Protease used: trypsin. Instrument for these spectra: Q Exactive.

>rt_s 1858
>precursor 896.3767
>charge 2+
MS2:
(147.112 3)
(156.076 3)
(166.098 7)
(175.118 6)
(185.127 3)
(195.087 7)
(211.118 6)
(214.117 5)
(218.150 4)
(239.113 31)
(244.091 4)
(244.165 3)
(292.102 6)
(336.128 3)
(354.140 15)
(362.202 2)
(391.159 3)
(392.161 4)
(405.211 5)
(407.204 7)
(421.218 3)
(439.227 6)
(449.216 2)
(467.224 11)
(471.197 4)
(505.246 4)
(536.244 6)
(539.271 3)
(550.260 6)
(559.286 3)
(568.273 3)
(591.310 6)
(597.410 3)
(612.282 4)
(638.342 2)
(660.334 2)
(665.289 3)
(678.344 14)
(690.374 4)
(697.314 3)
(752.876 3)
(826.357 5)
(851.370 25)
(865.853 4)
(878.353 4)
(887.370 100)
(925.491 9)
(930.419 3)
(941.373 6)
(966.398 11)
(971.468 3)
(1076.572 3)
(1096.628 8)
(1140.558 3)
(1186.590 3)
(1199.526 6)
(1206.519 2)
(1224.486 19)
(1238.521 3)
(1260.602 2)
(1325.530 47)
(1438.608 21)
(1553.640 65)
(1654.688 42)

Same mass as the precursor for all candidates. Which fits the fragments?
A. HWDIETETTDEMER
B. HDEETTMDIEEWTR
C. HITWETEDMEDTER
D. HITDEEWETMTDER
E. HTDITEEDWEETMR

Chosen: E (HTDITEEDWEETMR).

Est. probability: 99%
Annotated peaks:
m/z 175.118: y1
m/z 407.204: y3
m/z 536.244: y4
m/z 665.289: y5
m/z 851.370: y6
m/z 966.398: y7
m/z 1224.486: y9
m/z 1325.530: y10
m/z 1438.608: y11
m/z 1553.640: y12
m/z 1654.688: y13
m/z 239.113: b2
m/z 354.140: b3
m/z 467.224: b4
m/z 568.273: b5
m/z 697.314: b6
m/z 826.357: b7
m/z 471.197: b8^2
m/z 336.128: b3-H2O
m/z 449.216: b4-H2O
m/z 550.260: b5-H2O
m/z 211.118: a2
m/z 439.227: a4
m/z 887.370: precursor-H2O^2